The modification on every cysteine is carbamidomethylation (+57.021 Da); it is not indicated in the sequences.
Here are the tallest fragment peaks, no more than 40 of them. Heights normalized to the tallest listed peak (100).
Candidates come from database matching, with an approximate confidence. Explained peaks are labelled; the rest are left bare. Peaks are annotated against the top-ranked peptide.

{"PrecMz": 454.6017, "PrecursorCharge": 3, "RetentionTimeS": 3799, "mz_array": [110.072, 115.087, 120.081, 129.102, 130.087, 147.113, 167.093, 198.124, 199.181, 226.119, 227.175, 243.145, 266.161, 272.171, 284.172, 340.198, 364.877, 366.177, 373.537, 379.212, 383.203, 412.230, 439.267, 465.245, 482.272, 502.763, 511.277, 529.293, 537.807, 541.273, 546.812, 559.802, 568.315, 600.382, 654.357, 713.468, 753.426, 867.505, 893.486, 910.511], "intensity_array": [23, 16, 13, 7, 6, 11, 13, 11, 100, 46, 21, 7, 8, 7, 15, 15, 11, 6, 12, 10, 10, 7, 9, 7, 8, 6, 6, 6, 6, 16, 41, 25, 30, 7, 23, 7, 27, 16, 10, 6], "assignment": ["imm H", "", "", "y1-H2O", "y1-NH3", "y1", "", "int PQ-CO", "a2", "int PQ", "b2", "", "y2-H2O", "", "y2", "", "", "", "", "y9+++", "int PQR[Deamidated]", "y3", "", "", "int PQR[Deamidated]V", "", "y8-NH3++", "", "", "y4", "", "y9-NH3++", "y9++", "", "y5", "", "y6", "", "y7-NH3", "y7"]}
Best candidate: LLPQR[Deamidated]VLEQHK (0.60); LLPQ[Deamidated]RVLEQHK (0.40)

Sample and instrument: Organism: Homo sapiens. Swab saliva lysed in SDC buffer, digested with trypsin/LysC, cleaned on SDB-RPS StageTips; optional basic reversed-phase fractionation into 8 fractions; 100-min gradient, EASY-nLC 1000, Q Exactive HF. Conditions of this sample: material: saliva; clinical group: healthy; fraction: 4. Enzyme: trypsin. Frag. method: HCD.